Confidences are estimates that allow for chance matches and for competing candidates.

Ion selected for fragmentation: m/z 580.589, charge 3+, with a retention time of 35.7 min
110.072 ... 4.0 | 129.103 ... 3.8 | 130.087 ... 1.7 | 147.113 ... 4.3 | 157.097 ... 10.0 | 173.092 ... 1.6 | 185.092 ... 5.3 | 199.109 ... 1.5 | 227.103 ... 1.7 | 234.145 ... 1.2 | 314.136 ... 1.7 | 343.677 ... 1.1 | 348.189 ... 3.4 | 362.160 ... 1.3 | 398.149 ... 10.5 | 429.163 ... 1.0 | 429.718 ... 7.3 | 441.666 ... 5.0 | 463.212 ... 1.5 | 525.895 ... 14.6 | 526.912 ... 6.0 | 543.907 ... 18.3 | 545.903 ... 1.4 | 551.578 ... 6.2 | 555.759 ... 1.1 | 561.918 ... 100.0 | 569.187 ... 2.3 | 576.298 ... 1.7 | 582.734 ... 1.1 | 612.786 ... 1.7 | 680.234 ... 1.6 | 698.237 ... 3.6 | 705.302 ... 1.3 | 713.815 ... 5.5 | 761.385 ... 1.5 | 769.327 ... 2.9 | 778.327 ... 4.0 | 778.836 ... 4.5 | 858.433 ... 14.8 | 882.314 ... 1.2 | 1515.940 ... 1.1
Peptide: SPESDNHDPGQLDNSK (confident, 99%)
Mods: none
Share of listed intensity explained: 37%
Peak labels:
| m/z | ion |
|---|---|
| 147.113 | y1 |
| 234.145 | y2 |
| 348.189 | y3 |
| 463.212 | y4 |
| 576.298 | y5 |
| 761.385 | y7 |
| 858.433 | y8 |
| 429.718 | y8++ |
| 555.759 | y10++ |
| 612.786 | y11++ |
| 713.815 | y13++ |
| 778.327 | y14++ |
| 551.578 | y15+++ |
| 185.092 | b2 |
| 314.136 | b3 |
| 882.314 | b8 |
| 441.666 | b8++ |
| 582.734 | b11++ |
| 129.103 | y1-H2O |
| 130.087 | y1-NH3 |
| 343.677 | y6-H2O++ |
| 705.302 | y13-NH3++ |
| 769.327 | y14-H2O++ |
| 157.097 | a2 |
| 429.163 | internal PESD |
| 110.072 | H immonium |
| 778.836 | y14++ 13C |

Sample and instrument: The sample was prepared from Homo sapiens. Recorded for this sample: material: colorectal tissue, microdissected cells (FFPE); clinical group: adenoma. Proteins were digested with trypsin. Fragmented by HCD.